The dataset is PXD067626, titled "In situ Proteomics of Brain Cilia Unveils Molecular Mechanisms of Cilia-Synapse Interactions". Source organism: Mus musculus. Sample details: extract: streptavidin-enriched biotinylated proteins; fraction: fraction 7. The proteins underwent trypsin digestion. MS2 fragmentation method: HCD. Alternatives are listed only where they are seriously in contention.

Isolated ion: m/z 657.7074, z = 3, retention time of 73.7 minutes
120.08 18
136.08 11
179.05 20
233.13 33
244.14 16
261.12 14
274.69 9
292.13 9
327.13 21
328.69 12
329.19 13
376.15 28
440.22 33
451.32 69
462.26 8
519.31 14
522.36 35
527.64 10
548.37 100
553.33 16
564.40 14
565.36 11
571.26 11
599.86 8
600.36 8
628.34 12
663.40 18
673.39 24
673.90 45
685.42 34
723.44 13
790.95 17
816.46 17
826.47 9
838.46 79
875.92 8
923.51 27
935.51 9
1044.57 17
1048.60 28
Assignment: (+304.21)-TFLGDPIPYDPK(+304.21)
Estimated probability: 0.99
Other contenders: nothing close
Modifications: a TMTpro tag on the N-terminus and a TMTpro tag on K12 | Monoisotopic mass: 1970.1010 Da | Precursor mass error: -0.3 ppm | Share of listed intensity explained: 54% | Bonds covered: 9 of 11 | Protein match: DGAT1/2-independent enzyme synthesizing storage lipids (Tmem68, Q9D850) | Residues: 275-286 | Neutral mass: 1970.100 Da | Residues whose order the peaks leave open: T1-F2, L3-G4
Annotation:
120.08 imm F
136.08 imm Y
233.13 int PY-CO
261.12 int PY
274.69 y2(2+)
376.15 int PYD
451.32 y1
462.26 y5(2+)
548.37 y2
553.33 b2
663.40 y3
723.44 b4
826.47 y4
838.46 b5
923.51 y5
935.51 b6
1048.60 b7